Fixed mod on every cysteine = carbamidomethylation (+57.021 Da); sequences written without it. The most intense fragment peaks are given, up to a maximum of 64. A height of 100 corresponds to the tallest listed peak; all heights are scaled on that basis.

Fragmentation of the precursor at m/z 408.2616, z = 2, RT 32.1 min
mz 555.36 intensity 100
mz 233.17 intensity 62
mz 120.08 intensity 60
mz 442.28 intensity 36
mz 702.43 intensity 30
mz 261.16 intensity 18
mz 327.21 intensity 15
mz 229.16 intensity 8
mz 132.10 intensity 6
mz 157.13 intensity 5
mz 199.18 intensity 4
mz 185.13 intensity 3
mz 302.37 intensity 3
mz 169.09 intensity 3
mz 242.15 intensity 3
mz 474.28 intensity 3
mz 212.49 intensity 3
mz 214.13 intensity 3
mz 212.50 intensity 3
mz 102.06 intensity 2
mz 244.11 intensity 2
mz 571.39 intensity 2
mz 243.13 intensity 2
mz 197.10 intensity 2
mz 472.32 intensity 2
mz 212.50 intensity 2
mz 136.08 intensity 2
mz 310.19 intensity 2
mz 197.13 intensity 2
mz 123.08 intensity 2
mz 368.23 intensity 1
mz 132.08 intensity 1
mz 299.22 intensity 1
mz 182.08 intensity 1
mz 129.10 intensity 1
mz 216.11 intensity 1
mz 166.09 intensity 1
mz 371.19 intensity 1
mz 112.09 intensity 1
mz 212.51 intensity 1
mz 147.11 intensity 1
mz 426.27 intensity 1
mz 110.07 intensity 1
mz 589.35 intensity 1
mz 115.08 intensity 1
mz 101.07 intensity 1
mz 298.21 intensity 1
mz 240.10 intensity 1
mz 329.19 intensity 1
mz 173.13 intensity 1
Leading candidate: LFLGRPI
Reliability: 98%
Other candidates: nothing close
Monoisotopic mass: 814.5065 Da; Precursor mass error: +2.6 ppm; Matched intensity: 83%; Backbone bonds with an ion: 5 of 6; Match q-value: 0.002; Protein: Flagellar L-ring protein (flgH, Q5ZW65); Position in protein: 105-111; Termini: one end was not made by the enzyme
Peaks accounted for: 112.09 immonium R-NH3 | 120.08 immonium F | 132.10 y1+ | 214.13 int. GR | 229.16 y2+ | 233.17 a2+ | 261.16 b2+ | 327.21 int. LGR | 368.23 y3-NH3+ | 442.28 y4+ | 474.28 int. FLGR | 555.36 y5+ | 702.43 y6+

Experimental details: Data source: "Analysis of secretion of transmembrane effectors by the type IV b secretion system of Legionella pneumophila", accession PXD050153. The origin of the sample is Legionella pneumophila. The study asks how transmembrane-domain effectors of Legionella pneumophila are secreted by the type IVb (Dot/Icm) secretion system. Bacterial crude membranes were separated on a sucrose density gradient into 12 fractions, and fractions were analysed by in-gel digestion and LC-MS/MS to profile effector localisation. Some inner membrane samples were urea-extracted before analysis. Enzymatic digestion was performed using trypsin. Spectra from Q Exactive, fragmentation method HCD.